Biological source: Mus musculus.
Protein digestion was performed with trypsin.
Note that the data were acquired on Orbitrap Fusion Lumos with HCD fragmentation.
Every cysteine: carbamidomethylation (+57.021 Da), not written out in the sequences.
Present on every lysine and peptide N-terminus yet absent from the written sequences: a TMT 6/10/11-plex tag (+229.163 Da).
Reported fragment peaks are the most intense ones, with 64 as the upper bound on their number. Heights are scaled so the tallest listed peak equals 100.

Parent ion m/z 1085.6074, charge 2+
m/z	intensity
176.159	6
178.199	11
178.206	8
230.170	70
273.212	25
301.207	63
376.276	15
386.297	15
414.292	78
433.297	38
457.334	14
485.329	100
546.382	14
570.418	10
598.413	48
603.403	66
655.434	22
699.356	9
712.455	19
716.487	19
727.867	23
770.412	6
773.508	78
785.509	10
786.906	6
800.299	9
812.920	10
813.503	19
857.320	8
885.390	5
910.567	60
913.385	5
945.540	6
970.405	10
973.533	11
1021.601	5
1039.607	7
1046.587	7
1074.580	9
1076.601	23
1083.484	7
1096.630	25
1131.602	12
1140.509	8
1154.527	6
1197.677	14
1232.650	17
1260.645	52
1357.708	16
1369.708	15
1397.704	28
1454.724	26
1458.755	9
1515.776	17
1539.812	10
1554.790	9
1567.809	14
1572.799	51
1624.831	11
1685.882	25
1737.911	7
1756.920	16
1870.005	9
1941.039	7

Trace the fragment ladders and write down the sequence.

With m/z 1085.6074 and charge 2+, the precursor has a neutral mass of 2169.200 Da.

y ladder, read from the C-terminal end, beginning with water plus a proton (19.018):
y1 376.276: +357.258 = K(+229.16)
y2 433.297: +57.021 = G
y3 546.382: +113.085 = L/I
y4 603.403: +57.021 = G
y5 716.487: +113.084 = L/I
y6 773.508: +57.021 = G
y7 910.567: +137.059 = H
y8 1039.607: +129.040 = E
y9 1096.630: +57.023 = G
y10 1197.677: +101.047 = T
y11 1357.708: +160.031 = C(+57.02)
y12 1458.755: +101.047 = T
y13 1515.776: +57.021 = G
y14 1572.799: +57.023 = G
y15 1685.882: +113.083 = L/I
y16 1756.920: +71.038 = A
y17 1870.005: +113.085 = L/I
From: last y ion; to: whole peptide (MH+); difference: 300.20 = A with the terminal +229.16

Reading from the N-terminal end, the b series starts at a proton (1.007):
b1 301.207: +300.200 = A with the terminal +229.16
b2 414.292: +113.085 = L/I
b3 485.329: +71.037 = A
b4 598.413: +113.084 = L/I
b5 655.434: +57.021 = G
b6 712.455: +57.021 = G
b7 813.503: +101.048 = T
b8 973.533: +160.030 = C(+57.02)
b9 1074.580: +101.047 = T
b10 1131.602: +57.022 = G
b11 1260.645: +129.043 = E
b12 1397.704: +137.059 = H
b13 1454.724: +57.020 = G
b14 1567.809: +113.085 = L/I
b15 1624.831: +57.022 = G
b16 1737.911: +113.080 = L/I
Last b ion to whole peptide (MH+, less water): 414.29 = a mass that would fit G + K(+229.16)

The sequence assigned to this spectrum is ALALGGTCTGEHGIGLGK, and its computed mass is 2169.198 Da. The masses do not tell L from I, so that choice is not read from the ladders.

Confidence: almost certain
Annotation:
| m/z | ion |
|---|---|
| 230.170 | whole tag |
| 273.212 | a1 |
| 301.207 | b1 |
| 376.276 | y1 |
| 386.297 | a2 |
| 414.292 | b2 |
| 433.297 | y2 |
| 457.334 | a3 |
| 485.329 | b3 |
| 546.382 | y3 |
| 570.418 | a4 |
| 598.413 | b4 |
| 603.403 | y4 |
| 655.434 | b5 |
| 699.356 | b12 2+ |
| 712.455 | b6 |
| 716.487 | y5 |
| 727.867 | b13 2+ |
| 773.508 | y6 |
| 785.509 | a7 |
| 786.906 | y14 2+ |
| 812.920 | b15 2+ |
| 813.503 | b7 |
| 910.567 | y7 |
| 945.540 | a8 |
| 973.533 | b8 |
| 1021.601 | y8-H2O |
| 1039.607 | y8 |
| 1046.587 | a9 |
| 1074.580 | b9 |
| 1076.601 | prec-H2O 2+ |
| 1096.630 | y9 |
| 1131.602 | b10 |
| 1197.677 | y10 |
| 1232.650 | a11 |
| 1260.645 | b11 |
| 1357.708 | y11 |
| 1369.708 | a12 |
| 1397.704 | b12 |
| 1454.724 | b13 |
| 1458.755 | y12 |
| 1515.776 | y13 |
| 1539.812 | a14 |
| 1554.790 | y14-H2O |
| 1567.809 | b14 |
| 1572.799 | y14 |
| 1624.831 | b15 |
| 1685.882 | y15 |
| 1737.911 | b16 |
| 1756.920 | y16 |
| 1870.005 | y17 |